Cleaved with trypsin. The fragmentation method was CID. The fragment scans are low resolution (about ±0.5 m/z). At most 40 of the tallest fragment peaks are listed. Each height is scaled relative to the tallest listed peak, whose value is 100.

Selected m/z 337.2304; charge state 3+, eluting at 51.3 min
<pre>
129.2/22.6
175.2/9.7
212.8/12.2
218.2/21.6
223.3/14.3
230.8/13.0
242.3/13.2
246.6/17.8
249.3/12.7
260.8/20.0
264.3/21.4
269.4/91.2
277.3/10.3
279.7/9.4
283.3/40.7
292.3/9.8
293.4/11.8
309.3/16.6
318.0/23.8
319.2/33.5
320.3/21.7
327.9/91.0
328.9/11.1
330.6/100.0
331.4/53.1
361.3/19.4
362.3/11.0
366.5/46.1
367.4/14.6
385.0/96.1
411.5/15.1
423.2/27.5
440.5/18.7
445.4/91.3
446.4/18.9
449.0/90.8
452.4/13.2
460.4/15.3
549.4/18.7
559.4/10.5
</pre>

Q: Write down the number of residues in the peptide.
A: Peptide length = 9 residues.

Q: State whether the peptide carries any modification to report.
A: No modification to report.

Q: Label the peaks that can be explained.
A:
y2 +AK	218.2
y4 +NI	445.4
y4^2+	223.3
y5^2+ +I	279.7
y7^2+ +PL	385.0
y8^2+ +K	449.0
b2 +IK	242.3
b4 +PL	452.4
b5^2+ +I	283.3
y1-H2O	129.2
y4 M+1	446.4

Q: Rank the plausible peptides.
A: IKPLINIAK
Certainty: 0.99

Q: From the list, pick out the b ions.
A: b2, b4 and b5.

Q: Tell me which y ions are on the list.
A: y2, y4, y5, y7 and y8.